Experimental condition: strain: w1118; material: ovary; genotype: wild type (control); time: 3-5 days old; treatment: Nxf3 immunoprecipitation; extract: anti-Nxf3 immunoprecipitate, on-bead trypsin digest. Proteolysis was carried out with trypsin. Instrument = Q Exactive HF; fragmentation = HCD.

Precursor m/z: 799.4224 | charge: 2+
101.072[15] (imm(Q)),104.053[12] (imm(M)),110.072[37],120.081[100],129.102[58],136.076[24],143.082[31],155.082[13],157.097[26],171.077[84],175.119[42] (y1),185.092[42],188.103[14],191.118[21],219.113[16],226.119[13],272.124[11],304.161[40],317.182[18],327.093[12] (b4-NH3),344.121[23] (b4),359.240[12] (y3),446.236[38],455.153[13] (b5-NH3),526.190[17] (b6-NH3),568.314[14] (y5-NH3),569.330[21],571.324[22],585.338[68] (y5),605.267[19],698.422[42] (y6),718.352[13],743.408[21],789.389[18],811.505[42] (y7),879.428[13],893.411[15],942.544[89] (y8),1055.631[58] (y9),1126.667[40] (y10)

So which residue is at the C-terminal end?
Arginine, written R.

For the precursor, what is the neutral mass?
Subtract 1.00728 from the m/z and multiply the result by 2: 1596.830 Da.

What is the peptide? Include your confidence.
GGNDQAIMIIPELAR
Conf.: 0.99
Next best: none found